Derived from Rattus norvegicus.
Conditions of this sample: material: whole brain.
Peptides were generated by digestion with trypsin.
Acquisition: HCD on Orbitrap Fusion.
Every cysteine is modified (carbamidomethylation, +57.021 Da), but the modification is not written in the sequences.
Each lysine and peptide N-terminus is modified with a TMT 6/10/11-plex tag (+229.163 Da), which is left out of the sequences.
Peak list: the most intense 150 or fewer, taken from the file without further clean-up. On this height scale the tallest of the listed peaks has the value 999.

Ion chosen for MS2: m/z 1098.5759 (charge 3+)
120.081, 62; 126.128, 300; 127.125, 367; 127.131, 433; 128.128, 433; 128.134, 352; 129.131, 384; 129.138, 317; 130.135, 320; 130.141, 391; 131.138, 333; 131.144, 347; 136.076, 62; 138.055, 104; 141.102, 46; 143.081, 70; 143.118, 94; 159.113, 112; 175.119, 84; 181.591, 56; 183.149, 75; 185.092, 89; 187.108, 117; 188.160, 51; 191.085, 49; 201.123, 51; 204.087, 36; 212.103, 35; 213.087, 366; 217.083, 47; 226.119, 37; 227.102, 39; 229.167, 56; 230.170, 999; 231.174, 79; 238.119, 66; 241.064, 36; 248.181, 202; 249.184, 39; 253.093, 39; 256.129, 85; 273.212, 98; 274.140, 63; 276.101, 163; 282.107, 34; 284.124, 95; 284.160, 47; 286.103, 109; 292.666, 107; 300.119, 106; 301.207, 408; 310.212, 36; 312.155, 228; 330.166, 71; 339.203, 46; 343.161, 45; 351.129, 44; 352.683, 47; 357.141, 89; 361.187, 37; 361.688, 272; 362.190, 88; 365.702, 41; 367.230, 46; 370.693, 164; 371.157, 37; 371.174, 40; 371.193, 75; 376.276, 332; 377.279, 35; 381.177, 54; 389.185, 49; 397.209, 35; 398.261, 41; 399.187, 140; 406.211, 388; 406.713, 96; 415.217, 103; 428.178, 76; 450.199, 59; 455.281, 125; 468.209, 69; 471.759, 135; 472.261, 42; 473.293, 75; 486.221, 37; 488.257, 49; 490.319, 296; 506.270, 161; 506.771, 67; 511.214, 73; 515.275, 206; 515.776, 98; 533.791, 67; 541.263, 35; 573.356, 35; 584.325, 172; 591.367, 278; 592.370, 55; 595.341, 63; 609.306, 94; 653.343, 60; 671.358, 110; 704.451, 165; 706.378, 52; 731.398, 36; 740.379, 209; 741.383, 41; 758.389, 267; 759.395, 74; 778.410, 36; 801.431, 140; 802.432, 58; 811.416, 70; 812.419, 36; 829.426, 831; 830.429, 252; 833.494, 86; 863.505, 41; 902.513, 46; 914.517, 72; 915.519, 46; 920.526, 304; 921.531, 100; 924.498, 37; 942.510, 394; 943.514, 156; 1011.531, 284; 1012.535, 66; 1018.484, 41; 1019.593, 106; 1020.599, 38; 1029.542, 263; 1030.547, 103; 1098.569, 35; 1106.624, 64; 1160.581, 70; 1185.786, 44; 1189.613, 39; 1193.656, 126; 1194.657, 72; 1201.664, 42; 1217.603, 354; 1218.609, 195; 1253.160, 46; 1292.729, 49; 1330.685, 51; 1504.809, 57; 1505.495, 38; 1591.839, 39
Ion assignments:
376.276 y1 +K
490.319 y2 +N
591.367 y3 +T
704.451 y4 +L
833.494 y5 +E
920.526 y6 +S
1019.593 y7 +V
1106.624 y8 +S
1193.656 y9 +S
1292.729 y10 +V
1504.809 y12 +PD
1591.839 y13 +S
301.207 b1 +A
398.261 b2 +P
455.281 b3 +G
584.325 b4 +E
671.358 b5 +S
758.389 b6 +S
829.426 b7 +A
942.510 b8 +I
1029.542 b9 +S
1160.581 b10 +M
1217.603 b11 +G
1330.685 b12 +I
473.293 y2-NH3
573.356 y3-H2O
902.513 y6-H2O
653.343 b5-H2O
740.379 b6-H2O
811.416 b7-H2O
924.498 b8-H2O
1011.531 b9-H2O
273.212 a1
801.431 a7
914.517 a8
1189.613 a11
159.113 internal-VS-CO
185.092 internal-SP
187.108 internal-VS
201.123 internal-IS
213.087 internal-PD
217.083 internal-ES
256.129 internal-SVS-H2O
274.140 internal-SVS
276.101 internal-SMG
282.107 internal-SPD-H2O
284.124 internal-PGE
300.119 internal-SPD
312.155 internal-PDV
330.166 internal-SEL
371.157 internal-PGES
371.193 internal-VSSP
389.185 internal-ISMG
399.187 internal-SPDV
486.221 internal-PDVSS
230.170 tag ion
126.128 tag reporter
127.125 tag reporter
127.131 tag reporter
128.128 tag reporter
128.134 tag reporter
129.131 tag reporter
129.138 tag reporter
130.135 tag reporter
130.141 tag reporter
131.138 tag reporter
131.144 tag reporter
231.174 tag ion M+1
377.279 y1 M+1
592.370 y3 M+1
741.383 b6-H2O M+1
759.395 b6 M+1
802.432 a7 M+1
812.419 b7-H2O M+1
830.429 b7 M+1
915.519 a8 M+1
921.531 y6 M+1
943.514 b8 M+1
1012.535 b9-H2O M+1
1020.599 y7 M+1
1030.547 b9 M+1
1194.657 y9 M+1
1218.609 b11 M+1
Top hit: APGESSAISMGIVSVSSPDVSSVSELTNK (99%)
Calculated mass: 3292.7114 Da; Precursor mass error: -1.7 ppm; Matched intensity: 74%; Backbone bonds with an ion: 24 of 28